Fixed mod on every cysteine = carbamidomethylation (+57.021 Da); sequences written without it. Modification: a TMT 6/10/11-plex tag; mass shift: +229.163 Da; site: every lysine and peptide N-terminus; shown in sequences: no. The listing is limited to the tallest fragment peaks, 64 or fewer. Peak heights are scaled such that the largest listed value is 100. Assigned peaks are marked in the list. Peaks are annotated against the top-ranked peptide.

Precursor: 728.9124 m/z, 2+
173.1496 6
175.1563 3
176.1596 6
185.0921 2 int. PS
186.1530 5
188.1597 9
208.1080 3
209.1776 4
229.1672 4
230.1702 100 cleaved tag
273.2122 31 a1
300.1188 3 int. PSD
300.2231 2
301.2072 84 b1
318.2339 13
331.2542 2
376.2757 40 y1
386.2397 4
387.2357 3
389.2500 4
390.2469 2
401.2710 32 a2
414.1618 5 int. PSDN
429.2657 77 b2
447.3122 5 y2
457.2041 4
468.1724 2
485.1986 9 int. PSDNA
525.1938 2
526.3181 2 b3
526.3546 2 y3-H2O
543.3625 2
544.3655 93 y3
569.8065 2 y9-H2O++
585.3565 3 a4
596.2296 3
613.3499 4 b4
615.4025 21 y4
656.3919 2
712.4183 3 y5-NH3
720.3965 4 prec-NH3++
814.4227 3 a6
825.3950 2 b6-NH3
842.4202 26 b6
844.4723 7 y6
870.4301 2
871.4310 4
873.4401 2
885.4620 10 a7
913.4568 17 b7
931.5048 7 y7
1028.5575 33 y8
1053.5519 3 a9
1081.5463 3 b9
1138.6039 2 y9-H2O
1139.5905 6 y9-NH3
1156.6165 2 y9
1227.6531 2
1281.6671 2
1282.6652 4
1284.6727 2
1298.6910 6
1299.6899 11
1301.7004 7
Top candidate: AQPSDNAPAK
Assignment confidence: high
Modified residues: only the fixed ones; Molecular formula: C57[13C]8H107N15[15N]2O20; Monoisotopic mass: 1455.8087 Da; Share of listed intensity explained: 83%; Protein: Myc box-dependent-interacting protein 1 (BIN1, O00499); Residues: 283-292; Order not shown by the fragments: D5-N6

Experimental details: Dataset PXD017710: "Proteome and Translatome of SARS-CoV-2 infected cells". Taxon: Homo sapiens. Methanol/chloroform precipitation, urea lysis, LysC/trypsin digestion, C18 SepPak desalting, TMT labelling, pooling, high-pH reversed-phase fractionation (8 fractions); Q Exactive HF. Recorded for this sample: run type: fraction series; material: cells; fraction: 3. Protein digestion was performed with trypsin. Instrument: Q Exactive HF; fragmentation: HCD.